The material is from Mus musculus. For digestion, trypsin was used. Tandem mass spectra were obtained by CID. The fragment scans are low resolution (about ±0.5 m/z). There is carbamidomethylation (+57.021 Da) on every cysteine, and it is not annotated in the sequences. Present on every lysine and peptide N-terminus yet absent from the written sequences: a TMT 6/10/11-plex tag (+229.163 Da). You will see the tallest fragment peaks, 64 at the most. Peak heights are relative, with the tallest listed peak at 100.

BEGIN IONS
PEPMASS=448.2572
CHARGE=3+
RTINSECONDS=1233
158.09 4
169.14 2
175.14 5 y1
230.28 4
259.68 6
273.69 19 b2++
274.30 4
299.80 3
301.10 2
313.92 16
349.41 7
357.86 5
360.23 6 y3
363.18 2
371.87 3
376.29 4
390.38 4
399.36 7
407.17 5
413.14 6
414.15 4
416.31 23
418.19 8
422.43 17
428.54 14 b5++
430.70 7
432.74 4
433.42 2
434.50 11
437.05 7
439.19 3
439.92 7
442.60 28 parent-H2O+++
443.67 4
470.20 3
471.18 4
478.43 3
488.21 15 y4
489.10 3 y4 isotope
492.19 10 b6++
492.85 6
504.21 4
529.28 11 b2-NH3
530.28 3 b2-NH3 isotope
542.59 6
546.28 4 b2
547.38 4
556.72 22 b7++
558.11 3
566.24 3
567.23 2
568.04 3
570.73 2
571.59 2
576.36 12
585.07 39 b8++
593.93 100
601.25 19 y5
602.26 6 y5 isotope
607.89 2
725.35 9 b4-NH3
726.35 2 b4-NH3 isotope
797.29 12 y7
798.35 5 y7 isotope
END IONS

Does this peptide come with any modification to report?
None.

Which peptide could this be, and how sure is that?
CRPVLQQGR (0.99)

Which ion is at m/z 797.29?
The ion y7 gives the peak at m/z 797.29; it corresponds to the last 7 residues (PVLQQGR), charge 1+.

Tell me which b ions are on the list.
b2, b5, b6, b7 and b8.

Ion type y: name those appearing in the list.
y1, y3, y4, y5 and y7.

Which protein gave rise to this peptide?
Clathrin heavy chain 1 (Cltc, Q68FD5), residues 436 to 444 (shared; other genes: 1).